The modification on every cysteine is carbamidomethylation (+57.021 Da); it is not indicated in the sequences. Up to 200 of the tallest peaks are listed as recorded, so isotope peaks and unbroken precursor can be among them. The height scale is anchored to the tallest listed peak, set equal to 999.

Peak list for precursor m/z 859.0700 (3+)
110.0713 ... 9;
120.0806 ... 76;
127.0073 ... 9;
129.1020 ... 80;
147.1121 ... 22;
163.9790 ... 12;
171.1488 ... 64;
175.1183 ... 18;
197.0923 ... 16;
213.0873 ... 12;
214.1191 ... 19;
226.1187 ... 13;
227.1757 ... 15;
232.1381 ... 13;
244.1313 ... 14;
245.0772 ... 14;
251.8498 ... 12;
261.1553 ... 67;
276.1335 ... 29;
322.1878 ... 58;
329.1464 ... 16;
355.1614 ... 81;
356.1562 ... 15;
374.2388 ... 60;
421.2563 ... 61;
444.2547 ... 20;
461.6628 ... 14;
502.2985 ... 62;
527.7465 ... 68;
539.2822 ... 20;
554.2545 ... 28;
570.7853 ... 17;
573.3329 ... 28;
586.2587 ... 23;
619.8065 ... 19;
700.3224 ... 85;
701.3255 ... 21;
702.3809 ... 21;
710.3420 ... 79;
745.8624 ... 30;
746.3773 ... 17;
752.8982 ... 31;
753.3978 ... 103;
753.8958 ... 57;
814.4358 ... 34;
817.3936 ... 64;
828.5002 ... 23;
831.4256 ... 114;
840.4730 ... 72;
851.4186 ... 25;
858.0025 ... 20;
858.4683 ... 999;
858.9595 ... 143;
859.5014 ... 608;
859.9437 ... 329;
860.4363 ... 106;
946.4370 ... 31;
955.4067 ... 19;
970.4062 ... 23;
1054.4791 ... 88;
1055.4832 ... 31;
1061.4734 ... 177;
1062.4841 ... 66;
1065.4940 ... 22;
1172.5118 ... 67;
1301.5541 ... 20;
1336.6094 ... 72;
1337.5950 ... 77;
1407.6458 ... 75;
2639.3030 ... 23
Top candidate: VNDNKEPEQIAFQDEDEAQLNK picked at isotope +1
Confidence: very likely
Other possibilities: none
Mods: none; Formula: C108H168N30O43; Calculated mass: 2573.1882 Da; Matched intensity: 32%; Bonds covered: 15 of 21; Protein match: Chromatin assembly factor 1 subunit B (CHAF1B, Q13112); Position in protein: 95-116; Protein's organism: Homo sapiens; Neutral mass: 2574.188 Da (M+1 peak); Order taken from the database: V1-N2, N4-E6, P7-Q9, F12-Q13
Fragment ions: imm F (120.0806) | y1-H2O (129.1020) | y1 (147.1121) | b2-NH3 (197.0923) | b2 (214.1191) | y2-NH3 (244.1313) | internal-DE (245.0772) | y2 (261.1553) | internal-FQ (276.1335) | b3 (329.1464) | internal-PEQ (355.1614) | y3 (374.2388) | y4 (502.2985) | b9^2 (527.7465) | internal-PEQIA (539.2822) | b5-NH3 (554.2545) | y5 (573.3329) | y10-H2O^2 (586.2587) | b11^2 (619.8065) | b6 (700.3224) | b6 isotope (701.3255) | y6 (702.3809) | y7 (817.3936) | y8 (946.4370) | b9 (1054.4791) | b9 isotope (1055.4832) | y9 (1061.4734) | y9 isotope (1062.4841) | y10-NH3 (1172.5118) | y11 (1336.6094) | y12 (1407.6458)

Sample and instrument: Organism of origin: Homo sapiens. The digesting enzyme was trypsin. Precursor fragmentation: HCD.